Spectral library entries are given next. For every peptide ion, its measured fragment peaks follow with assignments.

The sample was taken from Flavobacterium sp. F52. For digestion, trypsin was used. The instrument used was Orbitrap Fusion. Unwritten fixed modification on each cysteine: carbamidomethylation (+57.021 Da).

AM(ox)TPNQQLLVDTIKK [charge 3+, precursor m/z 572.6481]
275.2076, int 0.105 = y2
320.1283, int 0.093 = b3
330.1414, int 0.102
388.2912, int 0.127 = y3
437.1775, int 0.110
442.2078, int 0.087
494.1990, int 0.119
494.2866, int 0.207
537.3105, int 0.263
551.3154, int 0.188 = parent-CH4SO^3
551.6484, int 0.213 = parent-CH4SO^3 13C
561.3026, int 0.154
566.2788, int 0.149
566.6455, int 0.141 = parent-H2O^3
567.3093, int 0.417
581.2987, int 0.084 = int. PNQQL
584.8526, int 0.115 = y10-NH3^2
604.3647, int 0.544 = y5
607.2765, int 0.201
650.3812, int 0.240 = y11^2
690.3881, int 0.139 = y12-NH3^2
698.9084, int 0.936 = y12^2
703.4324, int 0.701 = y6
716.8693, int 0.115
717.3574, int 0.095
732.4016, int 0.112
733.4028, int 0.130
740.4235, int 0.106 = y13-H2O^2
740.9223, int 0.167 = y13-NH3^2
749.4305, int 0.827 = y13^2
749.9326, int 1.000 = y13^2 13C
759.3942, int 0.179
781.8829, int 0.090
787.3415, int 0.103 = b7
792.8886, int 0.108
809.4136, int 0.141
816.5118, int 0.736 = y7
823.4443, int 0.154
929.5967, int 0.274 = y8
1057.6503, int 0.101 = y9
ID confidence: very high, 99%